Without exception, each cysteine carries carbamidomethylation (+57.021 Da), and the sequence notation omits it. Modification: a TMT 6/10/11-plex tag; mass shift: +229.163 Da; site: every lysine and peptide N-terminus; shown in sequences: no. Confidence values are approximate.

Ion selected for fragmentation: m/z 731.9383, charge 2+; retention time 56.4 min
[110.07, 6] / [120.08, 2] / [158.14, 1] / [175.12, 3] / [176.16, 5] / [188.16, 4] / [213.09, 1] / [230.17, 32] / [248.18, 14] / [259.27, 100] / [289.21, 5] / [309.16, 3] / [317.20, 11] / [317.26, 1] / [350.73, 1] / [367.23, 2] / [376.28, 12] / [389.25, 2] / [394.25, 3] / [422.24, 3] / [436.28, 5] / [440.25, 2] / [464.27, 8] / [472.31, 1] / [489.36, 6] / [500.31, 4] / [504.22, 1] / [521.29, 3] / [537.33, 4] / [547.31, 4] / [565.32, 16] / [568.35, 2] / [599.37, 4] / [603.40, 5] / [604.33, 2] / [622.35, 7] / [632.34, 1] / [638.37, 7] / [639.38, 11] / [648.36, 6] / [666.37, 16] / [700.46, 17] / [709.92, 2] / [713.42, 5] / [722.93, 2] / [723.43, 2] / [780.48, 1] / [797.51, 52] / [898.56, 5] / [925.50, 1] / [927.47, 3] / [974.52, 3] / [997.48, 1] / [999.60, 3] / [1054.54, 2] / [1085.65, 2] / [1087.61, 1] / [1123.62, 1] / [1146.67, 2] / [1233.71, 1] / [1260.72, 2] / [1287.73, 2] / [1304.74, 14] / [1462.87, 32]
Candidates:
- SFTTPPNLK (99%)
Mods: only the fixed ones | Formula: C62[13C]8H113N13[15N]2O18 | Explained intensity: 56% | Taxon: Bacillus subtilis | Observed mass: 1461.862 Da
Labelled peaks: imm. F = 120.08; cleaved tag = 230.17; a1+ = 289.21; internal PPN = 309.16; b1+ = 317.20; y4++ = 350.73; y1+ = 376.28; internal PPNL = 422.24; a2+ = 436.28; b2+ = 464.27; y2+ = 489.36; y7++ = 500.31; a3+ = 537.33; b3-H2O+ = 547.31; b3+ = 565.32; y3+ = 603.40; a4+ = 638.37; b4-H2O+ = 648.36; b4+ = 666.37; y4+ = 700.46; precursor-H2O++ = 722.93; precursor-NH3++ = 723.43; y5-NH3+ = 780.48; y5+ = 797.51; y6+ = 898.56; b7+ = 974.52; y7+ = 999.60; b8+ = 1087.61; y8+ = 1146.67; precursor+ = 1462.87

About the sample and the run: This one is from Bacillus subtilis PY79. Sample details: strain: PY79; material: mature spores; extract: high pH reversed-phase peptide fraction; fraction: 7. The enzyme used for digestion was trypsin. The experiment used Orbitrap Fusion as its mass spectrometer.